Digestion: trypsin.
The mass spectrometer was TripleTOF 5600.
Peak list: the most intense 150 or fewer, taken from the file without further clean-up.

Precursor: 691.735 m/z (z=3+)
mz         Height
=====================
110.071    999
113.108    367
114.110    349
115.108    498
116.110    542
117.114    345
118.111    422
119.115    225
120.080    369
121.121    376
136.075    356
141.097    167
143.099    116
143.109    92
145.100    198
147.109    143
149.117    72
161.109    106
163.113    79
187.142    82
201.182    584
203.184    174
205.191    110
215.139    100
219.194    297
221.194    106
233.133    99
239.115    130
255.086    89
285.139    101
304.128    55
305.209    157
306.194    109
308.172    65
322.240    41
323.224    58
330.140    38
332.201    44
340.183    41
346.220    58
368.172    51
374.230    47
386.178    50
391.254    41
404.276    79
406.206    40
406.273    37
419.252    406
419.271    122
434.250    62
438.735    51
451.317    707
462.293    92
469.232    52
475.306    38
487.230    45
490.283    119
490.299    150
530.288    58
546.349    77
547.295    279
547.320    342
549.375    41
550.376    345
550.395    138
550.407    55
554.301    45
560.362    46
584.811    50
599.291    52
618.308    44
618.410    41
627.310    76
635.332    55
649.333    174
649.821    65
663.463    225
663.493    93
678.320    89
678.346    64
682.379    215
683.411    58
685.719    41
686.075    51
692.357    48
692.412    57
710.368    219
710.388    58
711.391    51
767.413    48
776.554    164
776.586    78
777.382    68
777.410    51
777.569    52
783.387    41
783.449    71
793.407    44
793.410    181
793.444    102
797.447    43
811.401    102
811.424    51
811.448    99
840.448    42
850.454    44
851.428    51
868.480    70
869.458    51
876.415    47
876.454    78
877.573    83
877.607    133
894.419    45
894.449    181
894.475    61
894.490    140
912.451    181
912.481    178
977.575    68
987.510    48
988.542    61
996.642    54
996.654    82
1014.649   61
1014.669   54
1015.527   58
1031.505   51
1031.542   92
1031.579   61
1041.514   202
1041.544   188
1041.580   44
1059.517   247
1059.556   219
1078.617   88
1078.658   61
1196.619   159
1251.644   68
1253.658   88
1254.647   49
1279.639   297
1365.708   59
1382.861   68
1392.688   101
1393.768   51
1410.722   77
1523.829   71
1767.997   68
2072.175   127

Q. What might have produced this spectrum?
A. [iTRAQ8plex]-NAGYTTFHTLIVK[iTRAQ8plex]
Confidence: near certain, 99%

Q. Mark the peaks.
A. H immonium at 110.071, y1 at 451.317, reporter at 116.110, reporter at 115.108, reporter at 118.111, b1 at 419.252, reporter at 121.121, reporter at 113.108, Y immonium at 136.075, reporter at 114.110, reporter at 117.114, b3 at 547.320, b9-H2O at 1279.639, reporter at 119.115, y3 at 663.463, b7 at 1059.556, b4 at 710.368, b7-H2O at 1041.544, b5-H2O at 793.410, b6 at 912.481, b9++ at 649.333, y4 at 776.554, b8 at 1196.619, b2 at 490.299, y2 at 550.395, y5 at 877.607, internal HT at 239.115, internal FH at 285.139, internal TL at 215.139, a2 at 462.293, y6-H2O at 996.654, b10 at 1410.722, b11 at 1523.829, y11-H2O++ at 783.449, b6-H2O at 894.475, b3-NH3 at 530.288, y6 at 1014.669, b5 at 811.424, precursor-NH3+++ at 686.075

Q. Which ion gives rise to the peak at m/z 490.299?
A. m/z 490.299 is b2: the first 2 residues (NA), charge 1+.

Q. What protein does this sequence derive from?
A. Acid phosphatase (Ahy_A09g046409, A0A445BPP0), residues 197 to 209.

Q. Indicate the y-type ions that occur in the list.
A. y1, y2, y3, y4, y5 and y6.

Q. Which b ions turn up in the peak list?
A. b1, b2, b3, b4, b5, b6, b7, b8, b9, b10 and b11.